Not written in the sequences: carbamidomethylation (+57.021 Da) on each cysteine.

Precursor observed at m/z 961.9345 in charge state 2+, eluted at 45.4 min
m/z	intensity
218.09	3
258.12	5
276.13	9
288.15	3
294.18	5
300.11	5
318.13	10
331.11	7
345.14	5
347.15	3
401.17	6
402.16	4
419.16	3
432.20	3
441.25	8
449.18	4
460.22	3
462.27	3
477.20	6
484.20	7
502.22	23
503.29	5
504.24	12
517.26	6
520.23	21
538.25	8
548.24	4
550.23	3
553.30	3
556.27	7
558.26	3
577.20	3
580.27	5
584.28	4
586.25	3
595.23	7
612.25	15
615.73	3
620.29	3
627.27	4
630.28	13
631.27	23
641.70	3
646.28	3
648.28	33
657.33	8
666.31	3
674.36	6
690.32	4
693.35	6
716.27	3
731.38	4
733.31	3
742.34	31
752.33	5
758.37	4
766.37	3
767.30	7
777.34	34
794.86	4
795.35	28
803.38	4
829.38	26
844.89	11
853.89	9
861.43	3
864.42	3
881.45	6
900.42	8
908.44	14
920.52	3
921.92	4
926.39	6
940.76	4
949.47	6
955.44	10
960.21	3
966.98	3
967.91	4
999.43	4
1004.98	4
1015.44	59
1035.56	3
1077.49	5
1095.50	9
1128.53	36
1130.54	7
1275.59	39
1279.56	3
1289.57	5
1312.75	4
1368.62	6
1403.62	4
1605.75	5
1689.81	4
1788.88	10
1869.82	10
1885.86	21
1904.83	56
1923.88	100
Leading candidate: TDTTTQFIDASGEDFFK
Match confidence: 0.99
Alternatives: none in contention
Elemental formula: C85H123N19O32
Calculated mass: 1921.8582 Da
Error: -1.9 ppm
Protein match: site-specific DNA-methyltransferase (adenine-specific) (Fjoh_4393, A5FBM8)
Stretches of unproven order: T1-D2, G12-E13, F16-K17
What each peak is: 294.18 -> y(2), 441.25 -> y(3), 556.27 -> y(4), 742.34 -> y(6), 829.38 -> y(7), 900.42 -> y(8), 1015.44 -> y(9), 1128.53 -> y(10), 1275.59 -> y(11), 1403.62 -> y(12), 1605.75 -> y(14), 803.38 -> y(14)^2+, 853.89 -> y(15)^2+, 318.13 -> b(3), 520.23 -> b(5), 648.28 -> b(6), 795.35 -> b(7), 908.44 -> b(8), 794.86 -> y(14)-NH3^2+, 844.89 -> y(15)-H2O^2+, 300.11 -> b(3)-H2O, 401.17 -> b(4)-H2O, 502.22 -> b(5)-H2O, 630.28 -> b(6)-H2O, 631.27 -> b(6)-NH3, 777.34 -> b(7)-H2O, 1077.49 -> b(10)-NH3, 620.29 -> a(6), 345.14 -> internal ASGE, 504.24 -> internal QFID

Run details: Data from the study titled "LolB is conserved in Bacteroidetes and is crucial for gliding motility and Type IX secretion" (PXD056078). The specimen is from Flavobacterium johnsoniae. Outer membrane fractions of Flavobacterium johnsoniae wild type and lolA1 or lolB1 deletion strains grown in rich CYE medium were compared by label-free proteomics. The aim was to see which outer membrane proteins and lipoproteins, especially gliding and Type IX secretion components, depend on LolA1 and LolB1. Proteolytic enzyme: trypsin. Instrument = timsTOF Pro.